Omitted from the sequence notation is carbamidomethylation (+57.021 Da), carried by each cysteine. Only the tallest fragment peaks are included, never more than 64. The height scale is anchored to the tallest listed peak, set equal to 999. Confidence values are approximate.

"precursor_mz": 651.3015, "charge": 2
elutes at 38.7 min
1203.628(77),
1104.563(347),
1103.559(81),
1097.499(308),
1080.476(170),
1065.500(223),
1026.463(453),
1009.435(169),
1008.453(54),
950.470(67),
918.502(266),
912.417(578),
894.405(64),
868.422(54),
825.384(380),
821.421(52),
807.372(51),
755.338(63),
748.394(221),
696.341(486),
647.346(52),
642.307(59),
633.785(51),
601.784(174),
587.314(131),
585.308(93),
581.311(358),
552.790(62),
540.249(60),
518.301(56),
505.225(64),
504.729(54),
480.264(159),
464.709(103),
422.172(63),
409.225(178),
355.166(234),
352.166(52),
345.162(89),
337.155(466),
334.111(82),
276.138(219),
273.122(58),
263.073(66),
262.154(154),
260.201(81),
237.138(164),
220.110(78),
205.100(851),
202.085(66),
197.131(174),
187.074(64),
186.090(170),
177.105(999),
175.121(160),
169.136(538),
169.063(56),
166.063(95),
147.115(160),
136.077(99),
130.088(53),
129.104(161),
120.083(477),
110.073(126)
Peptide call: GFANSEDTAFSR
Confidence: very high, 99%
Modifications: none
Monoisotopic mass: 1300.5684 Da
Precursor mass error: +15.4 ppm
Matched intensity: 57%
Bond coverage: 10 of 11
Source protein: Cell division protein FtsZ (ftsZ, A0AAW9K2R4)
Protein positions: 332-343
Taxon: Carnobacterium maltaromaticum
Observed mass: 1300.588 Da
Stretches of unproven order: G1-F2
Annotation: 120.083 [Imm-F] | 175.121 [y1] | 177.105 [a2] | 186.090 [int(AN)] | 202.085 [int(NS)] | 205.100 [b2] | 262.154 [y2] | 273.122 [int(ANS)] | 276.138 [b3] | 409.225 [y3] | 480.264 [y4] | 504.729 [y9-H2O^2] | 505.225 [y9-NH3^2] | 540.249 [y10-H2O^2] | 581.311 [y5] | 696.341 [y6] | 807.372 [y7-H2O] | 825.384 [y7] | 894.405 [y8-H2O] | 912.417 [y8] | 1008.453 [y9-H2O] | 1009.435 [y9-NH3] | 1026.463 [y9] | 1080.476 [y10-NH3] | 1097.499 [y10]

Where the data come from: Sample conditions: material: bacterial cells; medium: meat simulation medium; time: exponential growth phase. Protease used: trypsin. The peptide ions were fragmented by HCD; the mass spectrometer was Q Exactive HF-X.